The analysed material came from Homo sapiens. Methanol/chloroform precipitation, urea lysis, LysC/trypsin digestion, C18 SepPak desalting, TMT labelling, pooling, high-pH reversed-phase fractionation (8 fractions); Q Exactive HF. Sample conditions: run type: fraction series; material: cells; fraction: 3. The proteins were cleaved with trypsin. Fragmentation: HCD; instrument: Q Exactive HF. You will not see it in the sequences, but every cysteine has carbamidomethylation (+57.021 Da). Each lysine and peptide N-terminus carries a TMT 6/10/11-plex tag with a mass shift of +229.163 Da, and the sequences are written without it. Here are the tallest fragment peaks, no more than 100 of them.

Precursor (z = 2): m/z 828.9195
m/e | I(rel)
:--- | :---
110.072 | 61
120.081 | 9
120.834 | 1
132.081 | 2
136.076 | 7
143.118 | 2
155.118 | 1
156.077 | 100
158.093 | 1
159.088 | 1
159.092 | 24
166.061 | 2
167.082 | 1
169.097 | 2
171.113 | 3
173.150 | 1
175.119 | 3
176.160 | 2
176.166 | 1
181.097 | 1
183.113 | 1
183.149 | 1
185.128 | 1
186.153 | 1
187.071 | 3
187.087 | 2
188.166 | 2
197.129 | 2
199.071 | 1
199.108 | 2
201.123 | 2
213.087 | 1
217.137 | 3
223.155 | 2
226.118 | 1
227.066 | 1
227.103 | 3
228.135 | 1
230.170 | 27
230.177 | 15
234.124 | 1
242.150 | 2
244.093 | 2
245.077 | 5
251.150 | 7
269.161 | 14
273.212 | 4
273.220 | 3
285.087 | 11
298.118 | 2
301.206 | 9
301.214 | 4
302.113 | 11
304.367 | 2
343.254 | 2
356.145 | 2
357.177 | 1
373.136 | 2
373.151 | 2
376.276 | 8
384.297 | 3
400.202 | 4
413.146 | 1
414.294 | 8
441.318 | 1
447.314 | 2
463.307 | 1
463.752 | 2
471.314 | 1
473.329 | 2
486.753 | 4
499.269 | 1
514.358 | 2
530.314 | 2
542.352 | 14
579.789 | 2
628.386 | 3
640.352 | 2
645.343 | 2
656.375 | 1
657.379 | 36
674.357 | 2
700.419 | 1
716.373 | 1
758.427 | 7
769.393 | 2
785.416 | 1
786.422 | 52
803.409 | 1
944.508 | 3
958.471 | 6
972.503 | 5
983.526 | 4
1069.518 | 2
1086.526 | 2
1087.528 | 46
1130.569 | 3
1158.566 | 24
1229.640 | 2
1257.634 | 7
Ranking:
1. ALQDEWDAVMLH, very high
Mods: only the fixed ones
Molecular formula: C71[13C]4H114N17[15N]O22S
Calculated mass: 1655.8180 Da
Matched intensity: 76%
Species: Homo sapiens
Precursor neutral mass: 1655.824 Da
Specificity: one end was not made by the enzyme
Residues whose order the peaks leave open: none
Identified fragments: immonium H at 110.07; int AV-CO at 143.12; y1 at 156.08; immonium W at 159.09; int AV at 171.11; int DA at 187.07; int DE-H2O at 227.07; intact tag at 230.17; int LQ at 242.15; int QD at 244.09; int DE at 245.08; y2-H2O at 251.15; y2 at 269.16; a1 at 273.21; b1 at 301.21; int WD at 302.11; int LQD at 357.18; int QDE at 373.14; int WDA at 373.15; y3 at 400.20; b2 at 414.29; y4 at 499.27; a3 at 514.36; b3 at 542.35; b4-NH3 at 640.35; b4 at 657.38; a5 at 758.43; b5-NH3 at 769.39; b5 at 786.42; a6 at 944.51; b6 at 972.50; b7-H2O at 1069.52; b7 at 1087.53; a8 at 1130.57; b8 at 1158.57; a9 at 1229.64; b9 at 1257.63